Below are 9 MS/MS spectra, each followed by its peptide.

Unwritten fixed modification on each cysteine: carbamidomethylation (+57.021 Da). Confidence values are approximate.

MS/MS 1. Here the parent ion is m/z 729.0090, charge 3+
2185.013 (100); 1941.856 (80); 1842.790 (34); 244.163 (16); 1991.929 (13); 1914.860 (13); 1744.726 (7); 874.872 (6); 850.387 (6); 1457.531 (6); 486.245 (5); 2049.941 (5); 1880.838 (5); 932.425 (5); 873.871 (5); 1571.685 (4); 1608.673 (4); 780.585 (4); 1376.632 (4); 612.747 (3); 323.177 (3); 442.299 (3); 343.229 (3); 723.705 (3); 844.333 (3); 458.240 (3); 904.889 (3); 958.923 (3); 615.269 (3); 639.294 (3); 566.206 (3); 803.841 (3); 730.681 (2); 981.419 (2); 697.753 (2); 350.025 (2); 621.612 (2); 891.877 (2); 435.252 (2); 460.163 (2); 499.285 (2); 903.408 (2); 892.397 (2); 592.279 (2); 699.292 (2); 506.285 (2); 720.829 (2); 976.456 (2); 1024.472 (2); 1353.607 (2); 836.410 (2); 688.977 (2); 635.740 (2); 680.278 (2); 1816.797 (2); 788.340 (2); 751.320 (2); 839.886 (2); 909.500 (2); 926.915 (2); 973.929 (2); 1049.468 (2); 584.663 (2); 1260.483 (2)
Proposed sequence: HGKYMACCMLYRGDVVPK, fairly high
Share of listed intensity explained: 61%
Bond coverage: 7 of 17
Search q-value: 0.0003
Peaks accounted for: {"y2": 244.163, "b3": 323.177, "y3": 343.229, "y4": 442.299, "b4": 486.245, "y15^3+": 621.612, "b11-18^2+": 699.292, "y14^2+": 850.387, "y17^2+": 1024.472, "b12": 1571.685, "b15": 1842.790, "b16": 1941.856, "p": 2185.013}

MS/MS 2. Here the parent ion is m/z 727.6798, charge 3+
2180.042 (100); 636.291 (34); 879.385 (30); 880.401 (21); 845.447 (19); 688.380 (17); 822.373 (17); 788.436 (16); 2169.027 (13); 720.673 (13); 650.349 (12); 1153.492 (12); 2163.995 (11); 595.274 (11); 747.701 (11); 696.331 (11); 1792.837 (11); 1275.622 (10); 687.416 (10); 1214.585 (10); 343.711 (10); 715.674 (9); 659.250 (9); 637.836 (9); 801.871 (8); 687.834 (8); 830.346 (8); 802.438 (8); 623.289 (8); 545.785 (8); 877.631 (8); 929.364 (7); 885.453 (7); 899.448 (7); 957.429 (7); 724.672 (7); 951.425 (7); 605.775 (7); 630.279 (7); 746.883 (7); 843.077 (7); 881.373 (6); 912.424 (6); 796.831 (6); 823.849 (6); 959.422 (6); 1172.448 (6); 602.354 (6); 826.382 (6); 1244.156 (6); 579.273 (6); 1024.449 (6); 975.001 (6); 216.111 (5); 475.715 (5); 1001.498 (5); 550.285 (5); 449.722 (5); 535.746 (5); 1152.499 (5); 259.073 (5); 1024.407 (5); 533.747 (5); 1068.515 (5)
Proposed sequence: KFSPIGGTGPSSDAGWGCMLR, fairly high
Share of listed intensity explained: 23%
Bond coverage: 8 of 20
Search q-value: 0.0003
Peaks accounted for: {"y8^2+": 475.715, "b12-17^2+": 550.285, "y4": 579.273, "y5": 636.291, "b8": 788.436, "b17^2+": 801.871, "y6": 822.373, "b9": 845.447, "y7": 879.385, "y10": 1152.499, "b13-17": 1214.585}

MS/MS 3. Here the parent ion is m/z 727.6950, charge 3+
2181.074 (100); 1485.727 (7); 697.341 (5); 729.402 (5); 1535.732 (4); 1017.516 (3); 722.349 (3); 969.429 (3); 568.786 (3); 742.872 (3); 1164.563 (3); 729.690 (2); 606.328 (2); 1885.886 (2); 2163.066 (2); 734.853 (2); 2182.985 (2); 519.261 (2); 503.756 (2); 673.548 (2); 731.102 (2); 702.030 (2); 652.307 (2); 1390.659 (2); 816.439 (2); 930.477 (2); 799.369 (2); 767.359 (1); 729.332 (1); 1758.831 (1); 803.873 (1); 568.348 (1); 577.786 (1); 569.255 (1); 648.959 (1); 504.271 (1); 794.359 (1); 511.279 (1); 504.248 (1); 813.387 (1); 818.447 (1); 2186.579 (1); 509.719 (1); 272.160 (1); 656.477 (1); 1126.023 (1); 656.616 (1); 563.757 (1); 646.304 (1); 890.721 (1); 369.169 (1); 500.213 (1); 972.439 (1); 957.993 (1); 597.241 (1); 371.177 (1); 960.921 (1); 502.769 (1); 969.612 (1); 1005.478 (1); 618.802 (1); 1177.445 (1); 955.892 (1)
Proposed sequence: TGLKCHPPLCSNSPICIAR, fairly high
Share of listed intensity explained: 60%
Bond coverage: 8 of 18
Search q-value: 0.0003
Protein match: Armadillo repeat-containing protein 12 (Armc12, Q80X86)
Peaks accounted for: {"b3": 272.160, "b9^2+": 502.769, "y4": 519.261, "b6": 697.341, "y6": 729.402, "y13^2+": 742.872, "y7": 816.439, "y8": 930.477, "y9": 1017.516, "b10": 1164.563, "p": 2181.074}

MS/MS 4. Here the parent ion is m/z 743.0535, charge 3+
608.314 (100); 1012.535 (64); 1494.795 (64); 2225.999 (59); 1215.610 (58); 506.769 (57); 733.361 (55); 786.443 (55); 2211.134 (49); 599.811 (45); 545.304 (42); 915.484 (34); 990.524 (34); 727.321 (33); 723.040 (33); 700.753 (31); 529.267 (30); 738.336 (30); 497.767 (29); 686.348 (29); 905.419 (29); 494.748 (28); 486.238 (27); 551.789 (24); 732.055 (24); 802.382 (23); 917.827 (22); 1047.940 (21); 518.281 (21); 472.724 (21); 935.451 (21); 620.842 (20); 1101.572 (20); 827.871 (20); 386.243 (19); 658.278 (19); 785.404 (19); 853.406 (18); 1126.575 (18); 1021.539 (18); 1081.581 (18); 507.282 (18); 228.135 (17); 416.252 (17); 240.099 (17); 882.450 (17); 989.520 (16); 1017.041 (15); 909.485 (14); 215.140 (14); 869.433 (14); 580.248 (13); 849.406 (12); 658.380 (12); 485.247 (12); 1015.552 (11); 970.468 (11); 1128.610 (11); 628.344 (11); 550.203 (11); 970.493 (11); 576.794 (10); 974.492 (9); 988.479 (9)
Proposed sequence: GHGIVGPDPGTLNPEQLEQLR, high
Share of listed intensity explained: 44%
Bond coverage: 11 of 20
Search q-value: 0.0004
Protein match: RIIa domain-containing protein 1 (Riiad1, Q3KNY5)
Peaks accounted for: {"int TL": 215.140, "int LN": 228.135, "b11^2+": 494.748, "y8-18^2+": 497.767, "y8^2+": 506.769, "y4": 545.304, "b13^2+": 608.314, "y5": 658.380, "b8": 733.361, "y6": 786.443, "b10-18": 869.433, "y16^2+": 882.450, "y7": 915.484, "b19^2+": 970.468, "b11": 988.479, "y8": 1012.535, "y19^2+": 1017.041, "b12": 1101.572, "y9": 1126.575, "b13": 1215.610, "y13": 1494.795}

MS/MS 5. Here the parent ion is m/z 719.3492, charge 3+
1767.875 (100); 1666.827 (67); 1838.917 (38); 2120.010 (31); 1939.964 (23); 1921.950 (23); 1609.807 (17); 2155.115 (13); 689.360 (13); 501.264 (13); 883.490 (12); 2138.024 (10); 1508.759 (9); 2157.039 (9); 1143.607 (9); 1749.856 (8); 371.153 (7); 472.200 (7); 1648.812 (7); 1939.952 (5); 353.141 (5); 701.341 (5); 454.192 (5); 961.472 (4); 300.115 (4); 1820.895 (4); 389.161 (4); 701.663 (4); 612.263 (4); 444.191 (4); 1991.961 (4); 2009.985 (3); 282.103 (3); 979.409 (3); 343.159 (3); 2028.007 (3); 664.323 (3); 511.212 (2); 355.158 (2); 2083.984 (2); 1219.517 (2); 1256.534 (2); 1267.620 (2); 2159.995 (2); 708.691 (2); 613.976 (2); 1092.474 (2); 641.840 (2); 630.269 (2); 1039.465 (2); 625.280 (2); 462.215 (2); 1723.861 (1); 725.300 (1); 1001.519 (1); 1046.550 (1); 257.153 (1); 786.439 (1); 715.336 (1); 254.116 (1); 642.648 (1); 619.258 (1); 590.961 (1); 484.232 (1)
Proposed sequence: ESTATGTMPHPYPALTPEQK, high
Share of listed intensity explained: 70%
Bond coverage: 12 of 19
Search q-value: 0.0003
Protein match: Fructose-bisphosphate aldolase (Aldoa, A6ZI44)
Peaks accounted for: {"b4-18": 371.153, "b5-18": 472.200, "y4": 501.264, "b7-18": 630.269, "y12^2+": 689.360, "y7": 786.439, "y8": 883.490, "y18-18^2+": 961.472, "y9": 1046.550, "b11-18": 1092.474, "y10": 1143.607, "y13": 1508.759, "y14": 1609.807, "y15-18": 1648.812, "y15": 1666.827, "y16-18": 1749.856, "y16": 1767.875, "y17-18": 1820.895, "y17": 1838.917, "y18-18": 1921.950, "y18": 1939.964}

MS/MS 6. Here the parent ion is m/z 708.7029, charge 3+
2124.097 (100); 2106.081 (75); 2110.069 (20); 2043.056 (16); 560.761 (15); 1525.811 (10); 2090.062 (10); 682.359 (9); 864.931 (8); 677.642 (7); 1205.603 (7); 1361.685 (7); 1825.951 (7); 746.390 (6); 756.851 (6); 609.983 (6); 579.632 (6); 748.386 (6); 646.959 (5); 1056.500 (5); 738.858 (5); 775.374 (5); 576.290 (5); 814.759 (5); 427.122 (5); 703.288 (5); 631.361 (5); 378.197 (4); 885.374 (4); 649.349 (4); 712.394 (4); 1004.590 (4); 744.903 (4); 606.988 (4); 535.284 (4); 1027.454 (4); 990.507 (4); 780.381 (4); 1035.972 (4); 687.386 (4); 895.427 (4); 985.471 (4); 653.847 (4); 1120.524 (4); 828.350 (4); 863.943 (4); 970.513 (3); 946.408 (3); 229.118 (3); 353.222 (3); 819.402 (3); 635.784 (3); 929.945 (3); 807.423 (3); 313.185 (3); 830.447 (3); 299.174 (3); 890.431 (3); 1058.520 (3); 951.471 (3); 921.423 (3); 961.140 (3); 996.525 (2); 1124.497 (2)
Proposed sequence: QGIVHLDLKPENIM[Oxidation]CVNK, fairly high
Share of listed intensity explained: 35%
Bond coverage: 6 of 17
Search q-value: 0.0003
Protein match: Myosin light chain kinase, smooth muscle (Mylk, Q6PDN3)
Peaks accounted for: {"b3": 299.174, "y9^2+": 560.761, "b6-17": 631.361, "y12^2+": 738.858, "b7-17": 746.390, "y6": 780.381, "y14^2+": 863.943, "b9": 1004.590, "y9": 1120.524, "y11": 1361.685, "y13-64": 1525.811, "y15": 1825.951, "p": 2124.097}

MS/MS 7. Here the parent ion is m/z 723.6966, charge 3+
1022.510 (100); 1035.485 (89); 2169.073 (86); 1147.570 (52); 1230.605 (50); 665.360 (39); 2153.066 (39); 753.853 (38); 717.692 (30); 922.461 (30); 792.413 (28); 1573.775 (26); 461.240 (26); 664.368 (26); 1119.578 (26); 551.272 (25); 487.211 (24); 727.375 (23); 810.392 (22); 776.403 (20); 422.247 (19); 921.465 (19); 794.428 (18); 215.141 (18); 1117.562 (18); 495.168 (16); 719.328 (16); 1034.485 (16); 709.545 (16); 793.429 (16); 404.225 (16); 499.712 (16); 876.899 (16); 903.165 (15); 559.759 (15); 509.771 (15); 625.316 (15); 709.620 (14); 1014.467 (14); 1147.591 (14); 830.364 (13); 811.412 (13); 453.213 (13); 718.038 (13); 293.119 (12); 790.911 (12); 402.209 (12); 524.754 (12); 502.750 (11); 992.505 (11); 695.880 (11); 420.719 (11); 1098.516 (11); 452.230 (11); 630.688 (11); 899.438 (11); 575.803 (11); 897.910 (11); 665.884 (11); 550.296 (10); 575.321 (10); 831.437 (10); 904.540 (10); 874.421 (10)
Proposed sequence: [Gln->pyro-Glu]-QKHTQAVEELTEQLEQFK, fairly high
Share of listed intensity explained: 41%
Bond coverage: 8 of 17
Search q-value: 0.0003
Protein match: Myosin-11 (Myh11, O08638)
Peaks accounted for: {"y3-18": 404.225, "y3": 422.247, "y7-18^2+": 452.230, "y7^2+": 461.240, "y8-18^2+": 502.750, "y4": 551.272, "y5": 664.368, "p-18^3+": 717.692, "b7": 776.403, "y6": 792.413, "b15^2+": 874.421, "y7": 921.465, "y8": 1022.510, "b9": 1034.485, "a10": 1119.578, "b10": 1147.570, "b11-18": 1230.605, "p": 2169.073}

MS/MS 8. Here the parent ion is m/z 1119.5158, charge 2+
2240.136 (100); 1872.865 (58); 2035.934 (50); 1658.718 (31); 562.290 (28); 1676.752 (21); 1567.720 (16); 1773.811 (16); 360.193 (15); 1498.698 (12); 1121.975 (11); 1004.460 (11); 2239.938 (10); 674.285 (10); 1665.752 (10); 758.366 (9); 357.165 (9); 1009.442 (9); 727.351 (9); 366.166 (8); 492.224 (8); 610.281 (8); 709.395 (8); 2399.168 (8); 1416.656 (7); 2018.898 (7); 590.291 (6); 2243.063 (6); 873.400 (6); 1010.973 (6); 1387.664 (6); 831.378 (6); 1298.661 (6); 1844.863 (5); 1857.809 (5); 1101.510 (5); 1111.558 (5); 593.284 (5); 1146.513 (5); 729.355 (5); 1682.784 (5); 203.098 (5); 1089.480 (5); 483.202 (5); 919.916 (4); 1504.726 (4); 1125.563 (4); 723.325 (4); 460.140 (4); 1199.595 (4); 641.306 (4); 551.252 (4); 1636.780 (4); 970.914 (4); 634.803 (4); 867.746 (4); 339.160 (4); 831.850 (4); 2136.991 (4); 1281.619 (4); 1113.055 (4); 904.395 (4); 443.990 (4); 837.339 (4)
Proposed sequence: NNYVVHPEFVSETCPVYPS, fairly high
Share of listed intensity explained: 43%
Bond coverage: 7 of 18
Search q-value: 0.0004
Protein match: Sperm microtubule inner protein 6 (Spmip6, F7CUE2)
Peaks accounted for: {"int PVY": 360.193, "y3": 366.166, "y5": 562.290, "b5": 590.291, "b11-18^2+": 634.803, "b6": 727.351, "b17-18^2+": 1009.442, "b10": 1199.595, "b13-18": 1498.698, "b14-18": 1658.718, "b14": 1676.752, "b15": 1773.811, "a16": 1844.863, "b16": 1872.865, "b17-17": 2018.898, "b17": 2035.934}

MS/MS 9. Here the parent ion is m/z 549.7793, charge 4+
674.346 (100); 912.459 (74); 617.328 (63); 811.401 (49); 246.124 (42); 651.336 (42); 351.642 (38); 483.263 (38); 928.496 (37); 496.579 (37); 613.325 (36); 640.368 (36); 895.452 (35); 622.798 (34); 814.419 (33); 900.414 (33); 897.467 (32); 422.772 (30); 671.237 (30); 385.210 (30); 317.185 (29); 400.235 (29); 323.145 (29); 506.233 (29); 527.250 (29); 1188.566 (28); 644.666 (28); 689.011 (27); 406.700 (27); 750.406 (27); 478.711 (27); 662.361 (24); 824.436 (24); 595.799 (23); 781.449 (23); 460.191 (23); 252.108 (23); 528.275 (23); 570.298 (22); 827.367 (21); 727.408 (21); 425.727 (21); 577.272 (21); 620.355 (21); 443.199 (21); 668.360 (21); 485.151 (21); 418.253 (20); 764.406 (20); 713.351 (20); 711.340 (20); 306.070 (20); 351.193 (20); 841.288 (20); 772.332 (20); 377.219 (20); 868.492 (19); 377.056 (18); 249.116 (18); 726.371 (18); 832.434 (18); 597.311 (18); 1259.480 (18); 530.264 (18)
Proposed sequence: LDLRDPNALFETHGAEEIR, fairly high
Share of listed intensity explained: 26%
Bond coverage: 8 of 18
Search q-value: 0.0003
Peaks accounted for: {"y4-18": 528.275, "b5": 613.325, "y5": 617.328, "y11^2+": 651.336, "y6": 674.346, "y7": 811.401, "b7": 824.436, "b8": 895.452, "y8": 912.459, "y10": 1188.566}

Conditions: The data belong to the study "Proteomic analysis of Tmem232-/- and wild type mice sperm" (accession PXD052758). The specimen is from Mus musculus. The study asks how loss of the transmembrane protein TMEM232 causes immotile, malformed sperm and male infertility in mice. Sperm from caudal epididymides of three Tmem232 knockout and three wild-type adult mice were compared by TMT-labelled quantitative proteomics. The protein sample was treated with trypsin for digestion. Acquisition instrument: timsTOF Pro. Note that fragments of known charge are reported as if singly charged.